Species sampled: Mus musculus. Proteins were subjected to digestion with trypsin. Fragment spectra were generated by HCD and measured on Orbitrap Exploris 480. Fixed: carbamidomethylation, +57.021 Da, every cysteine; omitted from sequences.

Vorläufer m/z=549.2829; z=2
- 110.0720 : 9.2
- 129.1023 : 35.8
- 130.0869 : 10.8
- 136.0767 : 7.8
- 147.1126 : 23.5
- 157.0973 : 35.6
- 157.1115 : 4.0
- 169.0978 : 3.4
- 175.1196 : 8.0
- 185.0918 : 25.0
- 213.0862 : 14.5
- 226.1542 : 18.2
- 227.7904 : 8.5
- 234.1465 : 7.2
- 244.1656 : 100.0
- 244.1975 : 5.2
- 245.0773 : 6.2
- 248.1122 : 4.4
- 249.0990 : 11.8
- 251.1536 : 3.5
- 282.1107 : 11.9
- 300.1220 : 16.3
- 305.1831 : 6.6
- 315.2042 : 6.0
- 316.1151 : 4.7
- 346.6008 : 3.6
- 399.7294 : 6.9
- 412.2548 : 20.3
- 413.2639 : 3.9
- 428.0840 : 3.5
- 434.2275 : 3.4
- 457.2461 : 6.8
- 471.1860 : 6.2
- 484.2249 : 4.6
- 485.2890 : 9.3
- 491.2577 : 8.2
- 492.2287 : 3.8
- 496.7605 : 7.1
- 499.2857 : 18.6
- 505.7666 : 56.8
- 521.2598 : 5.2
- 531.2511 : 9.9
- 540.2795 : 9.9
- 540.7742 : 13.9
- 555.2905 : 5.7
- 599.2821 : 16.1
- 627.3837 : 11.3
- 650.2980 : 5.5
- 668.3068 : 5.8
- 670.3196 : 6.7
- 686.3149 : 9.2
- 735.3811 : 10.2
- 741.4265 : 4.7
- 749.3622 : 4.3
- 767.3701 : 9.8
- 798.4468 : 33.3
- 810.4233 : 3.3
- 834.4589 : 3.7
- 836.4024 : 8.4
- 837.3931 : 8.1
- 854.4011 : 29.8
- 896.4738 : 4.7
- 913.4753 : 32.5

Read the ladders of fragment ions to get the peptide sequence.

The uncharged mass of the precursor at m/z 549.2829 (2+) is 1096.551 Da.

y ions, from the C-terminus, starting at water plus a proton (19.018):
y1 147.1126: +128.0948 = K
y2 244.1656: +97.0530 = P
y3 315.2042: +71.0386 = A
y4 412.2548: +97.0506 = P
y5 499.2857: +87.0309 = S
y6 627.3837: +128.0980 = K
y7 741.4265: +114.0428 = N
y8 798.4468: +57.0203 = G
y9 913.4753: +115.0285 = D
End of the y ladder to MH+: 184.08 = a gap that could be P + S

b-ion ladder, read starting at the N-terminus, from a single proton (1.007):
b2 185.0918: +184.0845 = a gap that could be P + S
b3 300.1220: +115.0302 = D
b5 471.1860: +171.0640 = a gap that could be G + N
b6 599.2821: +128.0961 = K
b7 686.3149: +87.0328 = S
b9 854.4011: +168.0862 = a gap that could be A + P
Difference between MH+ less water and the last b ion: 225.15 = a gap that could be K + P

Combined: <184.0845>DGNKSPAPK. These steps give only the mass of each gap.

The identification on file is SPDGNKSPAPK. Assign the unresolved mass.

184.0845: SP, 184.085 by calculation
Calculated mass 1096.551 Da; observed 1096.551 Da.

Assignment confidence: 99%
Explained peaks:
129.1023,y1-H2O
130.0869,y1-NH3
147.1126,y1
157.0973,a2
169.0978,PA internal
185.0918,b2
213.0862,PD internal
226.1542,y2-H2O
244.1656,y2
282.1107,b3-H2O
300.1220,b3
315.2042,y3
399.7294,y8^2
412.2548,y4
457.2461,y9^2
471.1860,b5
496.7605,y10-H2O^2
499.2857,y5
505.7666,y10^2
540.2795,p-H2O^2
540.7742,p-NH3^2
599.2821,b6
627.3837,y6
668.3068,b7-H2O
686.3149,b7
741.4265,y7
798.4468,y8
836.4024,b9-H2O
854.4011,b9
913.4753,y9